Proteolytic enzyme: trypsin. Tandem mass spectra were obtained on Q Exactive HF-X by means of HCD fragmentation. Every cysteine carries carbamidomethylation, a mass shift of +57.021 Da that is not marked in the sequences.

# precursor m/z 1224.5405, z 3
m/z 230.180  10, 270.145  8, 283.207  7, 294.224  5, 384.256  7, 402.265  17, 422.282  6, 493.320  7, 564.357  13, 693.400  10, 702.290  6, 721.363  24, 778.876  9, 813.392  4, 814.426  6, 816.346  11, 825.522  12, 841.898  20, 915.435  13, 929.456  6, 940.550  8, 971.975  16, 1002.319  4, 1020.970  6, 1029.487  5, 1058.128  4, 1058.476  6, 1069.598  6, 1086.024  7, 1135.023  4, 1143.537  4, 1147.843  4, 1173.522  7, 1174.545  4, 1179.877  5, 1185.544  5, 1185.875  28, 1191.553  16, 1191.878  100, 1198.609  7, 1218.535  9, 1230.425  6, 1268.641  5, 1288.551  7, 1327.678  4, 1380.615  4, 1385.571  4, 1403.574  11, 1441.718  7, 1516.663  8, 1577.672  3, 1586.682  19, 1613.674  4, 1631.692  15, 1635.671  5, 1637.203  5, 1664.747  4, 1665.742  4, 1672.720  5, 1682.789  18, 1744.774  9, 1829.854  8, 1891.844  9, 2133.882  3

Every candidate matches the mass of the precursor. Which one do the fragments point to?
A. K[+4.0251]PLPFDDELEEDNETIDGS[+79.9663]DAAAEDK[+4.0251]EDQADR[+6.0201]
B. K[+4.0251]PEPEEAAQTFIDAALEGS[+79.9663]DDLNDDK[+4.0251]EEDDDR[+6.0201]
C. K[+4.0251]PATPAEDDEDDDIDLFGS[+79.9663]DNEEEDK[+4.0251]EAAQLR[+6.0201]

C

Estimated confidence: confident, 99%
Marked peaks: b2 = 230.180 | PAT internal = 270.145 | b3-18 = 283.207 | y2 = 294.224 | b4-18 = 384.256 | b4 = 402.265 | y3 = 422.282 | y4 = 493.320 | y5 = 564.357 | y6 = 693.400 | b13^2+ = 702.290 | y12^2+ = 721.363 | y13^2+ = 778.876 | y14-98^2+ = 813.392 | b8 = 814.426 | b15^2+ = 816.346 | y7 = 825.522 | y15-98^2+ = 841.898 | y16-98^2+ = 915.435 | b9 = 929.456 | y8 = 940.550 | y17-98^2+ = 971.975 | y17^2+ = 1020.970 | y18-98^2+ = 1029.487 | y9 = 1069.598 | y19-98^2+ = 1086.024 | y19^2+ = 1135.023 | y20-98^2+ = 1143.537 | b11 = 1173.522 | prec-98^3+ = 1191.878 | prec-18^3+ = 1218.535 | b12 = 1288.551 | y11 = 1327.678 | y24-98^2+ = 1380.615 | b13-18 = 1385.571 | b13 = 1403.574 | y12 = 1441.718 | b14 = 1516.663 | y28-98^2+ = 1586.682 | b15-18 = 1613.674 | b15 = 1631.692 | y28^2+ = 1635.671 | y29-98^2+ = 1637.203 | y30-98^2+ = 1672.720 | y15-98 = 1682.789 | b16 = 1744.774 | y16-98 = 1829.854 | b17 = 1891.844